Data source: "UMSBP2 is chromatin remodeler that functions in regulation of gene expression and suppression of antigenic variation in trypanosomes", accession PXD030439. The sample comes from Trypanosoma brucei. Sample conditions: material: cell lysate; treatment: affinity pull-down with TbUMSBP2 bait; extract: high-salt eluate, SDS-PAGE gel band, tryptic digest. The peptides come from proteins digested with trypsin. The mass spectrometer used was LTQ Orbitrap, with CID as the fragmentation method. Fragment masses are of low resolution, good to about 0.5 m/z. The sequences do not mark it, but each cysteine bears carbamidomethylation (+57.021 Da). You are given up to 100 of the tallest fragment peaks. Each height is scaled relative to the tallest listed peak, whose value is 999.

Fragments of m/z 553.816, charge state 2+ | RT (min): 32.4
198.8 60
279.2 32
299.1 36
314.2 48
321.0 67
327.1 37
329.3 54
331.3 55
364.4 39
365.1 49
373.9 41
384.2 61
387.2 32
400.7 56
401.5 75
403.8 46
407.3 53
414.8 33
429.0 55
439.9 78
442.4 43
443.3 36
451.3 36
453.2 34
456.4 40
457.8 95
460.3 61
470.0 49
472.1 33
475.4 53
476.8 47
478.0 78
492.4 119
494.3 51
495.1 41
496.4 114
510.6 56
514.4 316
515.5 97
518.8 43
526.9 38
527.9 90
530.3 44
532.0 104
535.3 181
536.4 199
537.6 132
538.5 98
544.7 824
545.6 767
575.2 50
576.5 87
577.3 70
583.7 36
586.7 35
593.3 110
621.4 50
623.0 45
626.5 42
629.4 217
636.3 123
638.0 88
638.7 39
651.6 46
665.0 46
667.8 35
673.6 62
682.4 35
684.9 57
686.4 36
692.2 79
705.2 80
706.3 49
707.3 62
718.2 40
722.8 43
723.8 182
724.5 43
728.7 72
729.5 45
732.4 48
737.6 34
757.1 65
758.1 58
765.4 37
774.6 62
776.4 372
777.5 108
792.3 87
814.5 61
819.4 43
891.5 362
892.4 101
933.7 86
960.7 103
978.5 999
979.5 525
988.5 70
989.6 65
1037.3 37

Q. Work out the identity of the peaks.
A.
514.4	y4
629.4	y5 +D
776.4	y6 +F
891.5	y7 +D
978.5	y8 +S
593.3	b5
819.4	b7 +LL
496.4	y4-H2O
314.2	b3-NH3
575.2	b5-H2O
544.7	prec-H2O²⁺
515.5	y4 13C
777.5	y6 13C
892.4	y7 13C
979.5	y8 13C

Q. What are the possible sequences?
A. KSDFDLLLR, 99%

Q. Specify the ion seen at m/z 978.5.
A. The ion at m/z 978.5 is y8, corresponding to the last 8 residues (SDFDLLLR), charge 1+.

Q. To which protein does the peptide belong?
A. AMP-dependent synthetase/ligase domain-containing protein (Tb06.4M18.120, Q584V5), residues 368 to 376.

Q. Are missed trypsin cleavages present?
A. Number missed: 1, directly after K1.